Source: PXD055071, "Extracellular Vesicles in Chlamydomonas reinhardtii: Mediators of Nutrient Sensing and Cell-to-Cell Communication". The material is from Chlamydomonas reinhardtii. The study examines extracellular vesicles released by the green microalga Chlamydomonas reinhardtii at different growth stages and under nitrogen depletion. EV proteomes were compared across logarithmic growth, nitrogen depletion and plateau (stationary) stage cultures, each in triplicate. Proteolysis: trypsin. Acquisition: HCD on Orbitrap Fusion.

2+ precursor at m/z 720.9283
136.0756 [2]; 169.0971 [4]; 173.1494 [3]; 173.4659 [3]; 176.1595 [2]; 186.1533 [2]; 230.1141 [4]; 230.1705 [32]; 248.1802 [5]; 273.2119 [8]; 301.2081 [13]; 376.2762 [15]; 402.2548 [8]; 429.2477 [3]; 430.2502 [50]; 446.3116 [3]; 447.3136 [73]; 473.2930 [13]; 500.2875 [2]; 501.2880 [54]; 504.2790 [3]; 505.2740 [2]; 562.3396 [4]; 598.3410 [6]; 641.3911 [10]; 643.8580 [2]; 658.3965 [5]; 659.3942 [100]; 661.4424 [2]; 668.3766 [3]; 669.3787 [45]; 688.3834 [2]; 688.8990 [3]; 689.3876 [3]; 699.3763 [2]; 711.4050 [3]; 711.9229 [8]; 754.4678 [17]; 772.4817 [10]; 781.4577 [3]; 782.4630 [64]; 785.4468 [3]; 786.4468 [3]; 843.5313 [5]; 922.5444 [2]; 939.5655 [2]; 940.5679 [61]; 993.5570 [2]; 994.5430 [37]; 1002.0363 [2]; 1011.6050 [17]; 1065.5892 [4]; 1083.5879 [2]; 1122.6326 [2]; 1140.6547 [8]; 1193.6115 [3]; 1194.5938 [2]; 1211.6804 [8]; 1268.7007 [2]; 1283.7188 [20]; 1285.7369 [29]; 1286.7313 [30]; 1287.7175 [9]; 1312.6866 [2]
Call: (+229.16)-AEAPAIPDAK(+229.16)
How sure: confident
Formula: C59[13C]8H111N13[15N]2O19
Precursor mass error: +2.1 ppm
Matched intensity: 77%
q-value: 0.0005
Protein match: Uncharacterized protein (CHLRE_12g534050v5, A0A2K3D506)
Neutral mass: 1439.842 Da
What each peak is: 169.0971 [internal AP] | 230.1705 [whole tag] | 273.2119 [a1] | 301.2081 [b1] | 376.2762 [y1] | 402.2548 [a2] | 430.2502 [b2] | 447.3136 [y2] | 473.2930 [a3] | 501.2880 [b3] | 562.3396 [y3] | 598.3410 [b4] | 659.3942 [y4] | 669.3787 [b5] | 711.9229 [parent-18^2+] | 754.4678 [y5-18] | 772.4817 [y5] | 782.4630 [b6] | 940.5679 [y7] | 994.5430 [b8] | 1011.6050 [y8] | 1065.5892 [b9] | 1122.6326 [y9-18] | 1140.6547 [y9]